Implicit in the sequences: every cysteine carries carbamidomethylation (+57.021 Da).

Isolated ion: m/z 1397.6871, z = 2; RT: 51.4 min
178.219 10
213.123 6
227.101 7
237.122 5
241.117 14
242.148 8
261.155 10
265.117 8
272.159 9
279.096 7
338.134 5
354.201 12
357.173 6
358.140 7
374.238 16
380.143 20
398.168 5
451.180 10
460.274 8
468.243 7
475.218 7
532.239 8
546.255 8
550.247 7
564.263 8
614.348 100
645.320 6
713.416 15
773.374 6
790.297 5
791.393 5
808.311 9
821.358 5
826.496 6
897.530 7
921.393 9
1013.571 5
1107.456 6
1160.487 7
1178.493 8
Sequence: VATYDLQPEMSAYELADALVPE(+14.02)LNK - 40%
Precursor neutral mass: 2793.360 Da
Fragment matches:
178.219 10 n/a
213.123 6 int PE(+14.02)-28
227.101 7 int PE
237.122 5 int TY-28
241.117 14 int PE(+14.02)
242.148 8 int LQ
261.155 10 y2
265.117 8 int TY
272.159 9 b3
279.096 7 int YD
338.134 5 n/a
354.201 12 int PE(+14.02)L
357.173 6 int DLQ
358.140 7 int PEM
374.238 16 y3
380.143 20 int TYD
398.168 5 n/a
451.180 10 int ATYD
460.274 8 n/a
468.243 7 int LQPE
475.218 7 n/a
532.239 8 b5-18
546.255 8 n/a
550.247 7 b5
564.263 8 n/a
614.348 100 y5
645.320 6 b6-18
713.416 15 y6
773.374 6 b7-18
790.297 5 n/a
791.393 5 b7
808.311 9 n/a
821.358 5 n/a
826.496 6 y7
897.530 7 y8
921.393 9 n/a
1013.571 5 n/a
1107.456 6 n/a
1160.487 7 n/a
1178.493 8 n/a

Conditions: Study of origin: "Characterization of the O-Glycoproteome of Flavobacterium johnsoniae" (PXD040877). Source species: Flavobacterium johnsoniae UW101. Experimental condition: strain: UW101; material: soluble fraction; extract: SDS-PAGE gel bands, trypsin digest. The peptides result from digestion with trypsin. Spectrometer: Orbitrap Fusion Lumos.